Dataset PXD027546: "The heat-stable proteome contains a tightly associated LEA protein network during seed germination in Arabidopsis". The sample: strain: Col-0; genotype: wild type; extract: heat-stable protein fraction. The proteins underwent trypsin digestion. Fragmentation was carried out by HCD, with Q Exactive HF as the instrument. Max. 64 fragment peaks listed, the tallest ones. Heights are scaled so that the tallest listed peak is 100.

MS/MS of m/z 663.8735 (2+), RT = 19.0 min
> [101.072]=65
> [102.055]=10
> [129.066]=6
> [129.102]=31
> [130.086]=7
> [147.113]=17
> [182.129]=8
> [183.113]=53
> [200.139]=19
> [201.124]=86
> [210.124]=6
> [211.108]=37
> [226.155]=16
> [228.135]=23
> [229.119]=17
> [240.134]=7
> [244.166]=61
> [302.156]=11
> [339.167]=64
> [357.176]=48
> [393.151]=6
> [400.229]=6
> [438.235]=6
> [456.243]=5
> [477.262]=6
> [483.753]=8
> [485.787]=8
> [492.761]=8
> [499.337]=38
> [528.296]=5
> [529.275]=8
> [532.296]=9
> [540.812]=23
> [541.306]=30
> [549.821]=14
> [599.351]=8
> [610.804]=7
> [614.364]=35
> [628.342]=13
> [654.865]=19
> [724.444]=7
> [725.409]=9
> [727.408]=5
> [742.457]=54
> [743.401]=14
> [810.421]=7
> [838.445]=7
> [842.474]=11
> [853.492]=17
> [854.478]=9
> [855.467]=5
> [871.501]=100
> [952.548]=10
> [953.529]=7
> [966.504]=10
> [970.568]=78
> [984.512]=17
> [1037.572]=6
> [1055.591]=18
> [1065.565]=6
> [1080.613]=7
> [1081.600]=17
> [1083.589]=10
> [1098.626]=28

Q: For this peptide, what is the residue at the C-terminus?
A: The residue is lysine (K).

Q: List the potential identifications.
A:
1. EVQVEKDRVPK	secure, 99%

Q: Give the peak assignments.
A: 147.113 = y1, 244.166 = y2, 499.337 = y4, 614.364 = y5, 742.457 = y6, 871.501 = y7, 970.568 = y8, 485.787 = y8(2+), 1098.626 = y9, 549.821 = y9(2+), 599.351 = y10(2+), 229.119 = b2, 357.176 = b3, 456.243 = b4, 984.512 = b8, 492.761 = b8(2+), 1083.589 = b9, 129.102 = y1-18, 130.086 = y1-17, 226.155 = y2-18, 724.444 = y6-18, 853.492 = y7-18, 854.478 = y7-17, 952.548 = y8-18, 1080.613 = y9-18, 1081.600 = y9-17, 540.812 = y9-18(2+), 541.306 = y9-17(2+), 211.108 = b2-18, 339.167 = b3-18, 438.235 = b4-18, 966.504 = b8-18, 483.753 = b8-18(2+), 1065.565 = b9-18, 102.055 = a1, 201.124 = a2, 1055.591 = a9, 654.865 = precursor-18(2+), 200.139 = int VQ-28, 228.135 = int VQ, 400.229 = int KDR, 529.275 = int EKDR, 101.072 = imm Q

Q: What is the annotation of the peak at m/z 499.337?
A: The identity of the m/z 499.337 peak is y4: the last 4 residues (RVPK), charge 1+.